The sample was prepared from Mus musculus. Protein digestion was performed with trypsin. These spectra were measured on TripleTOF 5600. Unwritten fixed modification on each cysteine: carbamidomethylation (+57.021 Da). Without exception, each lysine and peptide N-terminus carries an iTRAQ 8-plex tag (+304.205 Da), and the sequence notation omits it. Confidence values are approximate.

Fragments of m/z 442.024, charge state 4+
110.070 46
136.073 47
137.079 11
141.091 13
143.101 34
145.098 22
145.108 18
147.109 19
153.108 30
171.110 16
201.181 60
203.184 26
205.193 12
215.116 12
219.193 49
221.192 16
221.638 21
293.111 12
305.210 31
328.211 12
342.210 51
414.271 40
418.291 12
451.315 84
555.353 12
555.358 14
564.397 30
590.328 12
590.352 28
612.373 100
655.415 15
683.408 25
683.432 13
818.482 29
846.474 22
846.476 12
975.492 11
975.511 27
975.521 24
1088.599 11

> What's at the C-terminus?
Lysine, symbol K.

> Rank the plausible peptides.
HLGAYELLLK
P(correct): 99%

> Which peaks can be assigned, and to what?
110.070 → H immonium
136.073 → Y immonium
137.079 → Y immonium 13C
171.110 → LG internal
221.638 → b1++
293.111 → YE internal
305.210 → cleaved tag
342.210 → b4++
414.271 → a1
451.315 → y1
555.358 → b2
564.397 → y2
612.373 → b3
655.415 → a4
683.408 → b4
818.482 → a5
846.476 → b5
975.521 → b6
1088.599 → b7

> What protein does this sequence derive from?
Inter-alpha-trypsin inhibitor heavy chain H4 (ITIH4, Q3T052, Bos taurus), residues 154 to 163.

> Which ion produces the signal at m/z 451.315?
You are looking at y1 at m/z 451.315, which corresponds to the last residue (K), charge 1+.